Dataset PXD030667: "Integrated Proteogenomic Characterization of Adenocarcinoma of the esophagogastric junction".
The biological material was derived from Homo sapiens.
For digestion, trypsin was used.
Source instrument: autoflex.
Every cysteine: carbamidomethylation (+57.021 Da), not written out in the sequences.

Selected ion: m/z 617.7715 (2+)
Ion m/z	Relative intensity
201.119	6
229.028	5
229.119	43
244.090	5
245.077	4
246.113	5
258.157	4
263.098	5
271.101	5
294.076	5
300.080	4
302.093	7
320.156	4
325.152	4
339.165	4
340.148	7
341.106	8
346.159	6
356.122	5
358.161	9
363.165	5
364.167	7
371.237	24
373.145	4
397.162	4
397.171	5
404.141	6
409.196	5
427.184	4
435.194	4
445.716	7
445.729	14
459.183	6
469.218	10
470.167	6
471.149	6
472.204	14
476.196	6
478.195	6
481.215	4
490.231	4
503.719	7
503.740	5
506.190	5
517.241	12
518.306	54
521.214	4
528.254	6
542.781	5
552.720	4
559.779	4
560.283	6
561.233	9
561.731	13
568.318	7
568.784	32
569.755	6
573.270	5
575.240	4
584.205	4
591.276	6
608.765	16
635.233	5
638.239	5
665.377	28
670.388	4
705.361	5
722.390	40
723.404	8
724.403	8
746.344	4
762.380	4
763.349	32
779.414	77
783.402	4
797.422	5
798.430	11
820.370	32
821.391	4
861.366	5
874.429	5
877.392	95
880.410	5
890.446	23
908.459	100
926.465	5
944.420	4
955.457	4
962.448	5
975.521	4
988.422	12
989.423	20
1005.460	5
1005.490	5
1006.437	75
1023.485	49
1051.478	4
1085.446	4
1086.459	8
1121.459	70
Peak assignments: 201.119 [a2], 229.119 [b2], 244.090 [internal EGG], 245.077 [internal DE], 258.157 [y2-H3PO4], 340.148 [b3-H2O], 358.161 [b3], 371.237 [y3-H3PO4], 397.171 [b4-H2O], 469.218 [y3], 472.204 [b5], 503.719 [y8 2+], 518.306 [y4-H3PO4], 552.720 [y9-NH3 2+], 561.233 [y9 2+], 561.731 [y9 2+ iso1], 568.784 [prec-H3PO4 2+], 608.765 [prec-H2O 2+], 665.377 [y5-H3PO4], 722.390 [y6-H3PO4], 763.349 [y5], 779.414 [y7-H3PO4], 820.370 [y6], 877.392 [y7], 908.459 [y8-H3PO4], 962.448 [b9-H3PO4], 988.422 [y8-H2O], 989.423 [y8-NH3], 1006.437 [y8], 1023.485 [y9-H3PO4], 1121.459 [y9]
Proposed peptide: LDEGGFFLT(ph)R [high, 99%]
Modified residues: phosphorylation on T9
Theoretical neutral mass: 1233.5431 Da
Matched intensity: 70%
Backbone bonds with an ion: 6 of 9
Species: Homo sapiens